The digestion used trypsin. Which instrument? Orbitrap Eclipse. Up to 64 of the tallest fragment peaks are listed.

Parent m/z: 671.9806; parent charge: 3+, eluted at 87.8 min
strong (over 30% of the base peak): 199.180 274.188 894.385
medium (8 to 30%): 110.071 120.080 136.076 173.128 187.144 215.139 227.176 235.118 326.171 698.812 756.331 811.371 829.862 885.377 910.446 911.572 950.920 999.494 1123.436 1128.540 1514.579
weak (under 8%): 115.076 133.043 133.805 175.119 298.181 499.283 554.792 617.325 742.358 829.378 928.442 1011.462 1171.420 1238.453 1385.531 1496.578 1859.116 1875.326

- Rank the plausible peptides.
  LIEFDMFRDDDVEDVR (prob. 0.99)

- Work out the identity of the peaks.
  120.08 [imm F] | 175.12 [y1] | 199.18 [a2] | 227.18 [b2] | 274.19 [y2] | 617.33 [y5] | 698.81 [y11 2+] | 756.33 [y12 2+] | 829.38 [y7-H2O] | 829.86 [y13 2+] | 885.38 [y14-H2O 2+] | 894.39 [y14 2+] | 950.92 [y15 2+]

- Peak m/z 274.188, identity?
  The peak at m/z 274.188 is the ion y2, which here means the last 2 residues (VR), charge 1+.